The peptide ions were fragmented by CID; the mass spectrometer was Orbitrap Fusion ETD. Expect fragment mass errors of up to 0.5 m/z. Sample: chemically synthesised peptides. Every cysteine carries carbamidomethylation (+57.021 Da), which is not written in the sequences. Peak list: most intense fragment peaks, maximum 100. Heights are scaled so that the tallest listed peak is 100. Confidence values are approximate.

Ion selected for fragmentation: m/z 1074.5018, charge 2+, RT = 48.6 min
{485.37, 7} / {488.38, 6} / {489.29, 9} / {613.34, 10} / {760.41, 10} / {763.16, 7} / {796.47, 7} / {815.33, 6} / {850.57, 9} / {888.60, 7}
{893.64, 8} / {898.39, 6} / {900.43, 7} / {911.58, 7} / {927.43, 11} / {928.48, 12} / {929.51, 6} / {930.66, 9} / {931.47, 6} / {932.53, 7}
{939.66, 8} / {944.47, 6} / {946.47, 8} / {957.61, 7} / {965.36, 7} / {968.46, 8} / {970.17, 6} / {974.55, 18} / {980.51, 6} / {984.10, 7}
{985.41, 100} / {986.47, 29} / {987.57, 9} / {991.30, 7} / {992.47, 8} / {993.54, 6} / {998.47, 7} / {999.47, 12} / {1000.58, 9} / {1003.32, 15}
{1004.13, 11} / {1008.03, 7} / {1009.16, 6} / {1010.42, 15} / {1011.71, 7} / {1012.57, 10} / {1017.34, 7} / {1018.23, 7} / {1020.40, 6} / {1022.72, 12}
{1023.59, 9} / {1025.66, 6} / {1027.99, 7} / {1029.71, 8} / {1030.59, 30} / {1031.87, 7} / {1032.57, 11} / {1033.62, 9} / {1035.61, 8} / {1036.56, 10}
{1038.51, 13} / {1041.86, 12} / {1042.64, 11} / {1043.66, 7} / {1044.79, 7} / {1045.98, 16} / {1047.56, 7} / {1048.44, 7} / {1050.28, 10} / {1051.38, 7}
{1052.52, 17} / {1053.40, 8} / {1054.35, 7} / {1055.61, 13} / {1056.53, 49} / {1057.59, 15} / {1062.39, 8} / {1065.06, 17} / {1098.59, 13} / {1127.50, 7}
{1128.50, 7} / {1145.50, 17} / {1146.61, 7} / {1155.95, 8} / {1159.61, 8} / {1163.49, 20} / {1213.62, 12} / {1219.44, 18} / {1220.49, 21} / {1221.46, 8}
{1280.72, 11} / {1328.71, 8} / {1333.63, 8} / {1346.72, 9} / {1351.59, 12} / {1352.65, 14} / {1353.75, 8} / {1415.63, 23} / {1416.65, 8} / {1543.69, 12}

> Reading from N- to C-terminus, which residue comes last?
Arginine, written R.

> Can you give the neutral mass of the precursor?
With 1.00728 as the proton mass, (m/z − 1.00728) × 2 = 2146.989 Da.

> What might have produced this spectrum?
AESLGFQSDDLPQFQYFR (confidence 99%)

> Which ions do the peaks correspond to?
y7	985.41
y7 M+1	986.47
y11	1415.63
b11	1163.49
y16++	974.55
b11-H2O	1145.50
y8	1098.59
y12	1543.69
y9	1213.62
y4	613.34
y5	760.41
b10	1050.28
y10	1328.71
y11 M+1	1416.65
y7-NH3	968.46
b10 M+1	1051.38